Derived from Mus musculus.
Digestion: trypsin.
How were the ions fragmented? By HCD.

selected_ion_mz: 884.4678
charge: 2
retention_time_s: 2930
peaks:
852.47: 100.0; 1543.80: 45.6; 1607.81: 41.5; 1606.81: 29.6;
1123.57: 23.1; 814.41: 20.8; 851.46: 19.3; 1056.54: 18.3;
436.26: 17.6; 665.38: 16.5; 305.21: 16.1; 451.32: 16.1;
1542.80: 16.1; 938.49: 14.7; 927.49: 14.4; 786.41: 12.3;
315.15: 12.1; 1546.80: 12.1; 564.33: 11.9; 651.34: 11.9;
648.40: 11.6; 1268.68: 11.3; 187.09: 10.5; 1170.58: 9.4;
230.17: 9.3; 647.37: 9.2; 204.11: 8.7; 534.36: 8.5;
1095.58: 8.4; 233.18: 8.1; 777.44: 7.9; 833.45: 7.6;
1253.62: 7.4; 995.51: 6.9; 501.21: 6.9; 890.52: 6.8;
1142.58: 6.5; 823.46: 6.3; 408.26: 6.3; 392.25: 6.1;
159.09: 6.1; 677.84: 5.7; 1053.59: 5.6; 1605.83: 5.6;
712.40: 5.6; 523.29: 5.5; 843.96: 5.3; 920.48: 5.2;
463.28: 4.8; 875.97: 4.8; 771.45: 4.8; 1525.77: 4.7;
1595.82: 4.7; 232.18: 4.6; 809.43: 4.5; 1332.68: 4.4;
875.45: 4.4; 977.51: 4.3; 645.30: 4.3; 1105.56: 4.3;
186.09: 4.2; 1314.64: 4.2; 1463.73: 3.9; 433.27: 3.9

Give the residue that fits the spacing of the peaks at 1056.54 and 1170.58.
The gap amounts to 114.04; the matching residue is asparagine (N) at residue mass 114.04.

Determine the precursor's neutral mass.
Multiplying (m/z − 1.00728) by 2 gives a neutral mass of 1766.921 Da.

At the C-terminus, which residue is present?
The residue is lysine (K).

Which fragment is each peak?
mz,ion
852.47,prec-CH4SO 2+
814.41,b4
1056.54,b6
436.26,b1
305.21,whole tag
451.32,y1
927.49,b5
786.41,a4
651.34,b3
648.40,y3-CH4SO
1268.68,y8-CH4SO
1170.58,b7
534.36,y2-CH4SO
777.44,y4-CH4SO
1253.62,b8-CH4SO
890.52,y5-CH4SO
1142.58,a7
408.26,a1
1053.59,y6-CH4SO
712.40,y3
523.29,b2
1332.68,y8

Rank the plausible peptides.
{"[+304.2071]-MSQYLENM[+15.9949]K[+304.2071]": "confident"}

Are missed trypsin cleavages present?
No missed cleavages.

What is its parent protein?
NADH-cytochrome b5 reductase 3 (Cyb5r3, Q9DCN2), residues 127 to 135.

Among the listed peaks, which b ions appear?
b1, b2, b3, b4, b5, b6 and b7.